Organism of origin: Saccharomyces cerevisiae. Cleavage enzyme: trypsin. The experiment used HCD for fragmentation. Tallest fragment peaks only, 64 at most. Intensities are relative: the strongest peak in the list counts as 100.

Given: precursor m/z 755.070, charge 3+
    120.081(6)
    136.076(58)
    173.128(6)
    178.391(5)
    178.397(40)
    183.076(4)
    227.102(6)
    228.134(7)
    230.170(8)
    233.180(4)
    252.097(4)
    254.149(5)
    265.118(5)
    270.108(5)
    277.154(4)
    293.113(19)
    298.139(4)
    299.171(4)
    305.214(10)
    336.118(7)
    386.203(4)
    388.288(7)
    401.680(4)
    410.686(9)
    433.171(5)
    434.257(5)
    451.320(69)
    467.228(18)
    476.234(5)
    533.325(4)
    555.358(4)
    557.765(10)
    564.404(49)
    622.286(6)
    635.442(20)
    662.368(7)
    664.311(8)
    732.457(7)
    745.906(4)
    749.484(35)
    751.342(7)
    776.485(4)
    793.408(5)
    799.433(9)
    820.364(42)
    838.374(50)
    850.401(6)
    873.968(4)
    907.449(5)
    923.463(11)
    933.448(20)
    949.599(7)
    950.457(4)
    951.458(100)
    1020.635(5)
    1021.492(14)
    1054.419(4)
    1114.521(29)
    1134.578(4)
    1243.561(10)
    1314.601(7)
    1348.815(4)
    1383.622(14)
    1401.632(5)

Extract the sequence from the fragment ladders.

Precursor: m/z 755.070; charge: 3+; neutral mass: 2262.188 Da.

y series, reading in from the C-terminus, initial value water plus a proton (19.018):
y1 451.320: +432.302 = K(+304.21)
y2 564.404: +113.084 = L/I
y3 635.442: +71.038 = A
y4 749.484: +114.042 = N
y6 949.599: +200.115 = possibly L/I + S, or T + V
y7 1020.635: +71.036 = A
Interval from the last y ion to the full peptide (MH+): 1242.56 = a stretch that the mass alone does not identify

b series, read from the N-terminus, beginning at a proton (1.007):
b1 434.257: +433.250 = E with the terminal +304.21
b3 664.311: +230.054 = perhaps D + D
b4 751.342: +87.031 = S
b5 838.374: +87.032 = S
b6 951.458: +113.084 = L/I
b7 1114.521: +163.063 = Y
b8 1243.561: +129.040 = E
b9 1314.601: +71.040 = A
b10 1401.632: +87.031 = S

Across the two ladders, b 1401.632 to the complement of y 749.484: 113.09 = L/I

Sequence with mass gaps: [TMTpro]-E[230.054]SSLYEASLNALK[TMTpro]. Each L may be isoleucine.

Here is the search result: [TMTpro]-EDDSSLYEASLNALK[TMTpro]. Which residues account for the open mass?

- DD: calculated 230.054, observed 230.054
Its calculated mass is 2262.188 Da, and the precursor gives 2262.188.

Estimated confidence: confident, 99%
Explained peaks:
m/z 451.320: y1
m/z 564.404: y2
m/z 635.442: y3
m/z 749.484: y4
m/z 949.599: y6
m/z 1020.635: y7
m/z 434.257: b1
m/z 664.311: b3
m/z 751.342: b4
m/z 838.374: b5
m/z 951.458: b6
m/z 1114.521: b7
m/z 1243.561: b8
m/z 1314.601: b9
m/z 1401.632: b10
m/z 732.457: y4-NH3
m/z 820.364: b5-H2O
m/z 933.448: b6-H2O
m/z 1383.622: b10-H2O
m/z 923.463: a6
m/z 228.134: int(LN)
m/z 265.118: int(YE-CO)
m/z 277.154: int(LY)
m/z 293.113: int(YE)
m/z 299.171: int(LNA)
m/z 386.203: int(ASLN)
m/z 136.076: imm Y
m/z 305.214: intact tag